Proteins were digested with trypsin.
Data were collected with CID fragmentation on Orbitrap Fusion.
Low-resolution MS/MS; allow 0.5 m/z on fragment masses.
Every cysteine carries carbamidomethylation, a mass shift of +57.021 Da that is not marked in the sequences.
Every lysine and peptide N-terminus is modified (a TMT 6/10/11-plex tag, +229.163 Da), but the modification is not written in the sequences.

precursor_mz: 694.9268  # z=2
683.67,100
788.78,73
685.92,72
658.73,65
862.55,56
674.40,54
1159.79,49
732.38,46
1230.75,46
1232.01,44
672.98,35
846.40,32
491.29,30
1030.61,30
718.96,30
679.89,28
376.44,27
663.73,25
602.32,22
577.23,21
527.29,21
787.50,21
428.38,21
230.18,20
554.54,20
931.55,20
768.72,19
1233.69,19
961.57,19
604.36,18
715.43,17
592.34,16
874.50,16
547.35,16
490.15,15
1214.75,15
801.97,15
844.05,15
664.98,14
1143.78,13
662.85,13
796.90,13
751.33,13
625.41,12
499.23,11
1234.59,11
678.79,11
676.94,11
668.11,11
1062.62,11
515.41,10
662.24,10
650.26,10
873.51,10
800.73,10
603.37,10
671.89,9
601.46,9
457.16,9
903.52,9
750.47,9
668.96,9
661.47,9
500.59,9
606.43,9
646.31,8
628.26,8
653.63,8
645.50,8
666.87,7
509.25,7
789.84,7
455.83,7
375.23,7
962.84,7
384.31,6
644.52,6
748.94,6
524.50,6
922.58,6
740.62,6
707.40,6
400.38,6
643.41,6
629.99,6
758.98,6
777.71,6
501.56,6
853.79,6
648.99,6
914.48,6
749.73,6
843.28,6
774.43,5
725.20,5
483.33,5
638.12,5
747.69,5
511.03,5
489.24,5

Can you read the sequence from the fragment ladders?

The precursor's neutral mass is 1387.839 Da, given m/z 694.9268 and charge 2+.

y ladder from the C-terminus, baseline water + proton = 19.018:
y(n) 515.41: +496.39 = a stretch of undetermined residues
y(n) 602.32: +86.91 = S
y(n) 715.43: +113.11 = L/I
y(n) 862.55: +147.12 = F
y(n) 961.57: +99.02 = V
y(n) 1062.62: +101.05 = T
What remains between the final y ion and the whole peptide (MH+)? 326.23 = P with the terminal +229.16

b ladder, read from the N-terminal end, beginning with a proton (1.007):
b2 428.38: +427.37 = a mass that would fit P + T, or V + V, after taking off the terminal +229.16
b3 527.29: +98.91 = V
b4 674.40: +147.11 = F
b5 787.50: +113.10 = L/I
b6 874.50: +87.00 = S
b7 931.55: +57.05 = G
b8 1030.61: +99.06 = V
b9 1143.78: +113.17 = L/I
b10 1214.75: +70.97 = A
From the last b ion up to MH+ less water: 156.09 = R

The peptide comes out as PTVFISGVIAR, calculated mass 1387.839 Da. Note that the steps do not separate L from I.

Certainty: very high, 99%
Ion assignments:
mz,ion
400.38,a2
428.38,b2
509.25,b3-H2O
515.41,y5
527.29,b3
602.32,y6
603.37,y6 isotope
674.40,b4
685.92,prec-H2O++
715.43,y7
787.50,b5
862.55,y8
874.50,b6
903.52,a7
914.48,b7-NH3
931.55,b7
961.57,y9
1030.61,b8
1062.62,y10
1143.78,b9
1214.75,b10